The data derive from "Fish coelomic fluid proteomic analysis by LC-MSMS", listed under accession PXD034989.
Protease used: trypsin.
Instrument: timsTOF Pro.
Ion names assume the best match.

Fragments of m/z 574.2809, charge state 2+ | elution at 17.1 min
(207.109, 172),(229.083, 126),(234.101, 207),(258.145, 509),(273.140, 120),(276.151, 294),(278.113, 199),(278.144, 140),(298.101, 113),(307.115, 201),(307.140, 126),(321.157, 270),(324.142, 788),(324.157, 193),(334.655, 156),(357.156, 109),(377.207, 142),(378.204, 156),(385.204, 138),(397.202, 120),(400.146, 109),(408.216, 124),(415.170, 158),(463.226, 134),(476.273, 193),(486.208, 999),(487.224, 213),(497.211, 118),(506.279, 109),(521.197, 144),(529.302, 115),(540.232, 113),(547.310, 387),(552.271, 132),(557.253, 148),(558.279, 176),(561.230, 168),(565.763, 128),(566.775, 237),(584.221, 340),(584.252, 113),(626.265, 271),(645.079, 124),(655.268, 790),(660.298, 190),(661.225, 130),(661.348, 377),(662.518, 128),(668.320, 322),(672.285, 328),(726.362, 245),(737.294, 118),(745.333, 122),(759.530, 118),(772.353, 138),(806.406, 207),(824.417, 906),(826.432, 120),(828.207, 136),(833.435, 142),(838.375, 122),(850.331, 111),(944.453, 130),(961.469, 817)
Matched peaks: 276.151 y2, 377.207 y3, 476.273 y4, 547.310 y5, 661.348 y6, 824.417 y7, 961.469 y8, 324.142 b2, 672.285 b5, 258.145 y2-H2O, 529.302 y5-H2O, 806.406 y7-H2O, 944.453 y8-NH3, 584.221 b4-NH3, 655.268 b5-NH3, 565.763 precursor-NH3++, 278.113 int YN, 415.170 int HYN, 486.208 int HYNA
Candidate: WHYNAVTEK, probability 99%
Theoretical neutral mass: 1146.5458 Da
Mass error: +1.3 ppm
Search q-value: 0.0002
Neutral mass: 1146.547 Da
Order taken from the database: E8-K9